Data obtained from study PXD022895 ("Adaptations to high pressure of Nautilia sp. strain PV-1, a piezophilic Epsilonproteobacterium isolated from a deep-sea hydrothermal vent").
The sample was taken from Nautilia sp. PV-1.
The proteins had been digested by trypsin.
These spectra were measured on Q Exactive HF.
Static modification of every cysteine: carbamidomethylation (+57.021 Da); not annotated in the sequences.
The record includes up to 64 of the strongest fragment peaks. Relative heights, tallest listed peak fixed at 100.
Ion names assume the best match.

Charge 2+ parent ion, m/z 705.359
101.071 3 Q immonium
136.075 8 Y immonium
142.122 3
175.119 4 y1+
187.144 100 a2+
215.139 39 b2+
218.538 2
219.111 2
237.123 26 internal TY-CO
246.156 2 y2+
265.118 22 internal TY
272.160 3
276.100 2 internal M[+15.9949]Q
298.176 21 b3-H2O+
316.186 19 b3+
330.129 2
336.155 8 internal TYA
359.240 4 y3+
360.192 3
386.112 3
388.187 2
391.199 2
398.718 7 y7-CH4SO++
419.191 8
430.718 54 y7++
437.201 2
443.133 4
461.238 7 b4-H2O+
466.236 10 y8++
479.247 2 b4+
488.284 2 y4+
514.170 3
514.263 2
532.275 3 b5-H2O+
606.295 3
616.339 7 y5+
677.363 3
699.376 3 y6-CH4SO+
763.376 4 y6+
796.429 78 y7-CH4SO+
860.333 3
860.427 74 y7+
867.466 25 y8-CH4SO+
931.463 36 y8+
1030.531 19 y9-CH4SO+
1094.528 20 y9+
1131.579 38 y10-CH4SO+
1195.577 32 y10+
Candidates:
1) TITYAPM[+15.9949]QEIAR, probability 99%
PTMs: oxidation on M7 | Elemental formula: C61H100N16O20S | Monoisotopic mass: 1408.7021 Da | Cleavages seen: 10 of 11 | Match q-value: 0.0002 | Protein match: S-adenosylmethionine synthase (metK, B9L8D3)